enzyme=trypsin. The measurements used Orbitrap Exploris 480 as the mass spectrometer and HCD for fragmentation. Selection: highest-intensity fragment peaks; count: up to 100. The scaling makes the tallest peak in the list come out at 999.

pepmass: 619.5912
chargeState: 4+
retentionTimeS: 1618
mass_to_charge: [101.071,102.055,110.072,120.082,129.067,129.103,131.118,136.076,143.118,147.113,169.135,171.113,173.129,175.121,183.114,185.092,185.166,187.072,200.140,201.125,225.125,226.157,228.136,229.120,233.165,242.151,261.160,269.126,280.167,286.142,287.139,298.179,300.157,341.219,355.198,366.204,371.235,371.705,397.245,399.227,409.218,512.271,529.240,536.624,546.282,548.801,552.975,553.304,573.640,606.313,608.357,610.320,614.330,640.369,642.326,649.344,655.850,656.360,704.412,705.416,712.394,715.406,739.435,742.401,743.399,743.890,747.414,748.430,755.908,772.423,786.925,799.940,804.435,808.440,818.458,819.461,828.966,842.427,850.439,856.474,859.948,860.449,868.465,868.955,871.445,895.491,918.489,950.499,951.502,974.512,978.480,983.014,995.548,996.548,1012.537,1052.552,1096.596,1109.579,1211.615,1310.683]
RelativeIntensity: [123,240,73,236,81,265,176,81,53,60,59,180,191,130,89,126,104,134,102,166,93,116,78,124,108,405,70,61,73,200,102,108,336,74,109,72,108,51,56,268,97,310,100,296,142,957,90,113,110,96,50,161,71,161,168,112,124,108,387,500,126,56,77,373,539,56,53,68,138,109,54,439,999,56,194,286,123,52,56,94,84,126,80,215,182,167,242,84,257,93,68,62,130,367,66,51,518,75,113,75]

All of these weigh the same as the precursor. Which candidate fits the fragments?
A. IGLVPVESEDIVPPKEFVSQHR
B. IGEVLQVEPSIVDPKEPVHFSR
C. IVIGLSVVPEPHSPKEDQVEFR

The answer is B.

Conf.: 0.99
Marked peaks: 804.435 is y14^2+ | 548.801 is y9^2+ | 1096.596 is y9 | 242.151 is int. LQ | 742.401 is y6 | 300.157 is b3 | 512.271 is int. PSIVD | 536.624 is y14^3+ | 399.227 is b4 | 918.489 is y16^2+ | 102.055 is Imm-E | 120.082 is Imm-F | 868.955 is y15^2+ | 286.142 is int. GEV | 173.129 is int. SI-28 | 871.445 is y7 | 171.113 is b2 | 201.125 is int. SI | 640.369 is b6 | 546.282 is y4 | 755.908 is y13^2+ | 187.072 is int. GE | 175.121 is y1 | 185.092 is int. PS | 712.394 is y12^2+ | 860.449 is y15-17^2+ | 229.120 is int. EV | 655.850 is y11^2+ | 101.071 is Imm-Q | 226.157 is int. PK | 1211.615 is y10 | 355.198 is int. PKE | 298.179 is int. PSI | 200.140 is int. QV-28 | 409.218 is y3 | 606.313 is y10^2+ | 183.114 is int. SI-18 | 859.948 is y15-18^2+ | 228.136 is int. QV | 739.435 is b7 | 1310.683 is y11 | 341.219 is int. VLQ | 280.167 is int. PSI-18 | 110.072 is Imm-H | 366.204 is y9^3+ | 397.245 is int. PSIV | 143.118 is a2 | 371.705 is y6^2+